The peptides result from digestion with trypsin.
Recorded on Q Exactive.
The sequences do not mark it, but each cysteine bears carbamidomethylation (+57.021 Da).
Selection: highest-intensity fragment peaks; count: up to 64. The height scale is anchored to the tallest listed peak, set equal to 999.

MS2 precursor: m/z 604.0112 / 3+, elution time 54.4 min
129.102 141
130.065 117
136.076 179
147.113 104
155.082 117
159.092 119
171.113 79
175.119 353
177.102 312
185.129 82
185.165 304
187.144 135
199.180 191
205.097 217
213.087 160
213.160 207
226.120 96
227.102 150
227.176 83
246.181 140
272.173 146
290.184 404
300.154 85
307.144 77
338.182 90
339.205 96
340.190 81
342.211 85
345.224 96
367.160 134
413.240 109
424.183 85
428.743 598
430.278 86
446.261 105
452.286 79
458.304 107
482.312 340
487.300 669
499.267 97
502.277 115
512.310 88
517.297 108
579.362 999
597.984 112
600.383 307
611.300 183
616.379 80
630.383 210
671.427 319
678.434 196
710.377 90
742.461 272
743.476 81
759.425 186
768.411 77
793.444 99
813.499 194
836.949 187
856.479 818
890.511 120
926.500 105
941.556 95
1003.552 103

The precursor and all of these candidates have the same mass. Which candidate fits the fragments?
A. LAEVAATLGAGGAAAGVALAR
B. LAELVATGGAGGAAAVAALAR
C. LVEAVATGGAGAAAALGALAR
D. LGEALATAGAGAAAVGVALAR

LVEAVATGGAGAAAALGALAR (C). Number of matched b and y ions: 4 for A, 7 for B, 12 for C and 4 for D.

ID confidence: very strong
Peak assignments: y1 175.119 | a2 185.165 | b2 213.160 | VEA internal 300.154 | y3-NH3 342.211 | b4 413.240 | y4 430.278 | y5 487.300 | b5 512.310 | y6 600.383 | y7 671.427 | y8 742.461 | y9 813.499 | b11 926.500 | y11 941.556